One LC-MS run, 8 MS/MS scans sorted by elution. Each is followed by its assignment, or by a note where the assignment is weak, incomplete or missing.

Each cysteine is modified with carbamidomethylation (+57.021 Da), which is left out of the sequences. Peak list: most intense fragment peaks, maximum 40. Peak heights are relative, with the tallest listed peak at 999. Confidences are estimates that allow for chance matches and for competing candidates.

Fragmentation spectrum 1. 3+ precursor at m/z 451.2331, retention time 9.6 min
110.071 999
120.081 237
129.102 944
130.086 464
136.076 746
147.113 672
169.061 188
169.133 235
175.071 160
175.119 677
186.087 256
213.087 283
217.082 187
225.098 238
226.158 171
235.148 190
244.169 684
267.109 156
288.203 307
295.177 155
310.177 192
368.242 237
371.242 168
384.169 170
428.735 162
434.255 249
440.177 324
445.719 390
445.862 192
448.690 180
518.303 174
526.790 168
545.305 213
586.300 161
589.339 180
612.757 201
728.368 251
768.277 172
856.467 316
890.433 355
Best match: LSDSYSNTLPVR
Confidence in the match: 0.60
Fragment assignments: 136.076 immonium Y; 175.119 y1; 371.242 y3

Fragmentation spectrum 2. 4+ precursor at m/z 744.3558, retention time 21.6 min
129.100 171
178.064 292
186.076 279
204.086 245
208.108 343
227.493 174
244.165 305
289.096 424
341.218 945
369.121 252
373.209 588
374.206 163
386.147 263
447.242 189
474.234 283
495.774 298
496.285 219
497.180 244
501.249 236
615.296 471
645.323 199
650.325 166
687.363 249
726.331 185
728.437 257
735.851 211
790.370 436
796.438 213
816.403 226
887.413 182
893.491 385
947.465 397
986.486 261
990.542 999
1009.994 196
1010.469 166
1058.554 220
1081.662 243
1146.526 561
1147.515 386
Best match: QQQQESQVPEVHVEQQQQESQVPEK
Confidence in the match: 0.60
Fragment assignments: 373.209 y3; 687.363 y6; 816.403 y7; 1009.994 y17++

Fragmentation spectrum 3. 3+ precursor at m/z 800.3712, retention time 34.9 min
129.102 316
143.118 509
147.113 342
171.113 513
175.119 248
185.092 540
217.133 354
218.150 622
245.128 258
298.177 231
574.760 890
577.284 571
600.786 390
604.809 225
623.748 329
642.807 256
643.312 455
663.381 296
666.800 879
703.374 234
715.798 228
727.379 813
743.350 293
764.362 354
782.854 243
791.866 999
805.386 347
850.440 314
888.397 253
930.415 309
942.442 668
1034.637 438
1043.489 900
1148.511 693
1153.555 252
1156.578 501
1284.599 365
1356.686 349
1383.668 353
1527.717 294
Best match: AVLQENGCPHDDNVFSQAELR
Confidence in the match: 0.90
Fragment assignments: 143.118 a2; 171.113 b2; 175.119 y1; 703.374 y6; 764.362 y13++; 850.440 y7; 1527.717 y13

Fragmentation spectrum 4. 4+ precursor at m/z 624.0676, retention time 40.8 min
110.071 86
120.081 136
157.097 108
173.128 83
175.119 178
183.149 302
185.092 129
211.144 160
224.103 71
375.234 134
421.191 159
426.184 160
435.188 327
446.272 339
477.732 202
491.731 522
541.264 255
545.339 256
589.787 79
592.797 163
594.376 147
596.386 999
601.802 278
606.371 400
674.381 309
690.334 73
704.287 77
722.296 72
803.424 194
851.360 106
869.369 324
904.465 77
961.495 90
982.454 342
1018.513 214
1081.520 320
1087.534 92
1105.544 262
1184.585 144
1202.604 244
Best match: HLHCSSFLVPLPSGGTEEVATVR
Confidence in the match: 0.99
Fragment assignments: 110.071 immonium H; 120.081 immonium F; 157.097 PS-CO internal; 175.119 y1; 183.149 PL-CO internal; 185.092 PS internal; 211.144 PL internal; 375.234 y3; 426.184 b7-H2O++; 435.188 b7++; 446.272 y4; 491.731 b8++; 541.264 b9++; 545.339 y5; 589.787 b10++; 592.797 y12-H2O++; 601.802 y12++; 674.381 y6; 704.287 b6-H2O; 722.296 b6; 803.424 y7; 851.360 b7-H2O; 869.369 b7; 904.465 y8; 961.495 y9; 982.454 b8; 1018.513 y10; 1081.520 b9; 1087.534 y11-H2O; 1105.544 y11; 1184.585 y12-H2O; 1202.604 y12

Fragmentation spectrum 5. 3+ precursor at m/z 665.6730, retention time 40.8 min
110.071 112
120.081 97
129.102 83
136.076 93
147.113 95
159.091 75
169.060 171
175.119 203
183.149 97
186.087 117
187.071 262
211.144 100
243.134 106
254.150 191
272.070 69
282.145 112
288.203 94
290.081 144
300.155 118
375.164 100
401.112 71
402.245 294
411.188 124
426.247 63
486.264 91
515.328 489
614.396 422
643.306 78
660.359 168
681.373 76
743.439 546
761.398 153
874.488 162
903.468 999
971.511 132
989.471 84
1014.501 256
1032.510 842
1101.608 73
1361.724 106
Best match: GQEGYVPYNILTPHPGPR
Confidence in the match: 0.90
Fragment assignments: 110.071 immonium H; 136.076 immonium Y; 169.060 b2-NH3; 175.119 y1; 186.087 b2; 426.247 y4; 660.359 y6; 681.373 y12++; 761.398 y7; 874.488 y8; 1101.608 y10; 1361.724 y12
Another precursor seems to contribute: EGIECEVINLR (2+), giving 187.071 b2; 288.203 y2; 300.155 b3; 402.245 y3; 515.328 y4; 614.396 y5; 743.439 y6; 903.468 y7; 1032.510 y8

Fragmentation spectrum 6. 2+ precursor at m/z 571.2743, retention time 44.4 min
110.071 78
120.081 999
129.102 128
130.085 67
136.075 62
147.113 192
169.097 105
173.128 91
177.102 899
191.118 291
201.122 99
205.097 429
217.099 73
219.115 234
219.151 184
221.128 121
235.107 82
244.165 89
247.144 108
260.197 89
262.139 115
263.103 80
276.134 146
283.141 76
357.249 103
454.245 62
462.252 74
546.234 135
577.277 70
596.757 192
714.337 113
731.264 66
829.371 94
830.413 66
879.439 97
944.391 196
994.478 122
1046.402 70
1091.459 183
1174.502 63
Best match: FDDIDIEFK
Confidence in the match: 0.90
Fragment assignments: 120.081 immonium F; 129.102 y1-H2O; 130.085 y1-NH3; 147.113 y1; 235.107 a2; 263.103 b2; 879.439 y7; 994.478 y8
Another precursor seems to contribute: GFAFVTFDDHDTVDK (3+), giving 205.097 b2; 262.139 y2; 276.134 b3; 462.252 y4; 714.337 y6; 829.371 y7; 944.391 y8; 1091.459 y9

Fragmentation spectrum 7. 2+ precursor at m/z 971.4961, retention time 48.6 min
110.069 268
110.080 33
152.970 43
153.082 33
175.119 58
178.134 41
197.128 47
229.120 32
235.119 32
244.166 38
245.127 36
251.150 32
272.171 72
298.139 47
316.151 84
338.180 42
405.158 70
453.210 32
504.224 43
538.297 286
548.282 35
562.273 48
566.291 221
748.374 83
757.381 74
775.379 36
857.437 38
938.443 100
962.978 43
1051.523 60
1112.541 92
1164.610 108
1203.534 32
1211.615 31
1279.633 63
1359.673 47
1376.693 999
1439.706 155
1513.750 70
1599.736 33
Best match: LDSLHPDLIYNVSWNR
Confidence in the match: 0.99
Fragment assignments: 110.069 immonium H; 175.119 y1; 229.120 b2; 235.119 HP internal; 251.150 LH internal; 298.139 b3-H2O; 316.151 b3; 338.180 SLH internal; 453.210 DSLH internal; 538.297 a5; 548.282 b5-H2O; 562.273 y4; 566.291 b5; 748.374 y12-H2O++; 757.381 y12++; 775.379 y6; 857.437 y14++; 938.443 y7; 962.978 prec-NH3++; 1051.523 y8; 1164.610 y9; 1279.633 y10; 1359.673 y11-NH3; 1376.693 y11; 1513.750 y12

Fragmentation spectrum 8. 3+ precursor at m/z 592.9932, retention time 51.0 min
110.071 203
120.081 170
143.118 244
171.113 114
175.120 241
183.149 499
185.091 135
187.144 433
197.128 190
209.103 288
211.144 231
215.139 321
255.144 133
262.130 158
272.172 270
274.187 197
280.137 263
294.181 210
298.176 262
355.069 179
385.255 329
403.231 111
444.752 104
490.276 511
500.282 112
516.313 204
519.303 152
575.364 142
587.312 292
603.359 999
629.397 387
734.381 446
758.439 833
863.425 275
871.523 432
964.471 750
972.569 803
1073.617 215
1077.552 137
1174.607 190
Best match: HAAPILPITEFSDIPR
Confidence in the match: 0.99
Fragment assignments: 110.071 immonium H; 120.081 immonium F; 175.120 y1; 183.149 PI-CO internal; 209.103 b2; 211.144 PI internal; 255.144 y2-NH3; 262.130 b3-H2O; 272.172 y2; 280.137 b3; 385.255 y3; 490.276 b5; 500.282 y4; 575.364 a6; 587.312 y5; 603.359 b6; 734.381 y6; 863.425 y7; 964.471 y8; 1077.552 y9; 1174.607 y10
Another precursor seems to contribute: LTTLELLEVR (2+), giving 215.139 b2; 274.187 y2; 403.231 y3; 516.313 y4; 629.397 y5; 758.439 y6; 871.523 y7; 972.569 y8; 1073.617 y9

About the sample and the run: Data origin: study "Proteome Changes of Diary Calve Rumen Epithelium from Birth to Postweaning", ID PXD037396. The sample analysed here came from Bos taurus. The study follows how the rumen epithelium of dairy calves changes in protein make-up from birth to after weaning. Male Holstein calves were sampled at day 0, 30, 60 and 90 of age, five per age. Their rumen epithelium was profiled by label-free shotgun proteomics. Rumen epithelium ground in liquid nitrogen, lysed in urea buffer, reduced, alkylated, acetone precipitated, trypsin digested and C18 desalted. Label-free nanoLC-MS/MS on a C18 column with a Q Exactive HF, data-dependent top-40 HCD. Experimental condition: strain: Holstein; material: rumen epithelium. Peptides were generated by digestion with trypsin. Mass spectrometer: Q Exactive HF. Fragmentation method: HCD.